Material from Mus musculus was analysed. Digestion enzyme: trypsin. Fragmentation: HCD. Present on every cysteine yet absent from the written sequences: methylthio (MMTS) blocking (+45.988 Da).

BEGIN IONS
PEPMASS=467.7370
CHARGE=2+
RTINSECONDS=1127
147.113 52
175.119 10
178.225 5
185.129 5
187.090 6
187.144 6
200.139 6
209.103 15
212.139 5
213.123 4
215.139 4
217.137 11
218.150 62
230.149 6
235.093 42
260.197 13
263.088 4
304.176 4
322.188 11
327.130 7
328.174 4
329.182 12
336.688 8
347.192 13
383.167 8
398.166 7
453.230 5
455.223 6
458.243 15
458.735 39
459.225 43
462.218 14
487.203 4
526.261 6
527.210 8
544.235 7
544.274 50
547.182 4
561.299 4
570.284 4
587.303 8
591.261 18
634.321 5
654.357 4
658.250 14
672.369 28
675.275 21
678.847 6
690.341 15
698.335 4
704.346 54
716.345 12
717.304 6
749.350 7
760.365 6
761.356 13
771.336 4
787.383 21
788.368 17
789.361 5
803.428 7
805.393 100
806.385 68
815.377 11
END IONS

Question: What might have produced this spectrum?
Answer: KGDENMIK (0.99)

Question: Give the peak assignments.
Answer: 147.113 y1, 260.197 y2, 634.321 y5, 749.350 y6, 544.235 b5, 675.275 b6, 788.368 b7, 527.210 b5-NH3, 658.250 b6-NH3, 771.336 b7-NH3, 760.365 a7, 458.735 prec-H2O^2, 459.225 prec-NH3^2
Further peaks fit a co-eluting peptide: KTLEDEAK, 2+, precursor 467.25. Ions: 218.150 y2, 230.149 b2, 347.192 y3, 462.218 y4, 587.303 b5, 591.261 y5, 704.346 y6, 716.345 b6, 787.383 b7, 805.393 y7